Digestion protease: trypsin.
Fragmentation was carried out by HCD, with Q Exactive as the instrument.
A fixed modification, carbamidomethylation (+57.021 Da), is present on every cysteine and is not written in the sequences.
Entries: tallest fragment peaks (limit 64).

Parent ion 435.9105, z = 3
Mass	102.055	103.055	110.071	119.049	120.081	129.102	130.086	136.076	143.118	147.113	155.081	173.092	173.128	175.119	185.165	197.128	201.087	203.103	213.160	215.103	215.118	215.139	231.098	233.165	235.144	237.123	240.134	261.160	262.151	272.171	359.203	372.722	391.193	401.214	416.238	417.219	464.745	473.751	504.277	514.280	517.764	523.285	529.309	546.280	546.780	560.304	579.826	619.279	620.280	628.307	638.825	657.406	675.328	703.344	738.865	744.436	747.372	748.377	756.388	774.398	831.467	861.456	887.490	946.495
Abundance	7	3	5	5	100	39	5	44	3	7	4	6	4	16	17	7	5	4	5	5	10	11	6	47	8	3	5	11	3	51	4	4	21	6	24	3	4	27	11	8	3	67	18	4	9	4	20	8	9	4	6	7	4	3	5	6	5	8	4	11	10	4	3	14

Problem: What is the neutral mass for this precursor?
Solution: The value is 1304.710 Da, the product of (m/z − 1.00728) and 3.

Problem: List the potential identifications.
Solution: FLVDSSKKEPR
How sure: 0.99
Competing matches: none

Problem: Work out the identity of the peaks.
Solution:
- Imm-F, 120.081
- y9++, 523.285
- y2, 272.171
- a2, 233.165
- y8++, 473.751
- y7++, 416.238
- y10++, 579.826
- y4, 529.309
- int. LV-CO, 185.165
- y1, 175.119
- y8, 946.495
- b2, 261.160
- y7, 831.467
- y9-H2O++, 514.280
- y5, 657.406
- Imm-E, 102.055
- y6, 744.436
- y3, 401.214
- int. VD, 215.103
- int. LV, 213.160
- y6++, 372.722
- y8-H2O++, 464.745
- b8-H2O, 887.490

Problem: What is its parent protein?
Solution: Probable glutathione peroxidase 8 (GPX8, Q8TED1), residues 153 to 163.

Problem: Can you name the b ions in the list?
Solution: b2.

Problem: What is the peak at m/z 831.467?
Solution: The peak at m/z 831.467 belongs to y7, i.e. the last 7 residues (SSKKEPR), charge 1+.

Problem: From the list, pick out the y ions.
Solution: y1, y2, y3, y4, y5, y6, y7, y8, y9 and y10.